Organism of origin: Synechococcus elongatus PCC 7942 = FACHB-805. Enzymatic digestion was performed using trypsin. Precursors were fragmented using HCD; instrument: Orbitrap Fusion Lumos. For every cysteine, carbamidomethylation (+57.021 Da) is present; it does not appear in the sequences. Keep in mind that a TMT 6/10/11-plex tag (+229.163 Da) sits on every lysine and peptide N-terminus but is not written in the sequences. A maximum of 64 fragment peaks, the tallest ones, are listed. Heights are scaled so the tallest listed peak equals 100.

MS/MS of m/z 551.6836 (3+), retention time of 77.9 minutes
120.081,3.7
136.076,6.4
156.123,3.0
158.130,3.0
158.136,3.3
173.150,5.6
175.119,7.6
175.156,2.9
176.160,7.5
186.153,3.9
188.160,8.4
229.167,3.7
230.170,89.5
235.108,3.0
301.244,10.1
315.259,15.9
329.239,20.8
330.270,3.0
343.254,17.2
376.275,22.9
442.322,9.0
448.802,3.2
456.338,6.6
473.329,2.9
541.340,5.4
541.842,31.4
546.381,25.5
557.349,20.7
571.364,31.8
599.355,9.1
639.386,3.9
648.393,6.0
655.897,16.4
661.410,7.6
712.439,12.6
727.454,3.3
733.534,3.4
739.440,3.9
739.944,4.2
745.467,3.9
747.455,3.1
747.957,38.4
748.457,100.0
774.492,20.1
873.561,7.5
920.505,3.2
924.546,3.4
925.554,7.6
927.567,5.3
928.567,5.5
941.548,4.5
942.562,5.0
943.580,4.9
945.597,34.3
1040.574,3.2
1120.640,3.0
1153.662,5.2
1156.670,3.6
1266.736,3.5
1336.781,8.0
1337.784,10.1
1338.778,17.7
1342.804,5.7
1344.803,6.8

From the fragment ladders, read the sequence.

For precursor m/z 551.6836 and charge 3+: neutral mass 1652.029 Da.

The b-ion series, read from the N-terminus, with a start of 1.007 (one proton):
b1 343.254: +342.247 = L/I with the terminal +229.16
b2 456.338: +113.084 = L/I
b3 571.364: +115.026 = D
b5 920.505: +349.141 = a gap that may be W + Y (this step gives no order)
Gap between the last b ion and the whole peptide (MH+, less water): 714.52 = tentatively K(+229.16) + K(+229.16)

Result: LLD(349.141 Da)(714.52 Da), incomplete where a mass is shown. Any L could be I.

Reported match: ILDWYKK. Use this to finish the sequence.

349.141: WY, 349.143 by calculation
714.52: K[TMT6plex]K[TMT6plex], 714.516 by calculation
Whole peptide: calculated 1652.027 Da, measured 1652.029.

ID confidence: firm
Fragment ions:
* 230.170 = tag ion
* 571.364 = b3
* 541.842 = y4^2
* 376.275 = y1
* 343.254 = b1
* 655.897 = y6^2
* 315.259 = a1
* 599.355 = y5^2
* 456.338 = b2
* 136.076 = Y immonium
* 739.440 = b4-H2O
* 639.386 = b6^2
* 733.534 = y2
* 448.802 = y3^2
* 920.505 = b5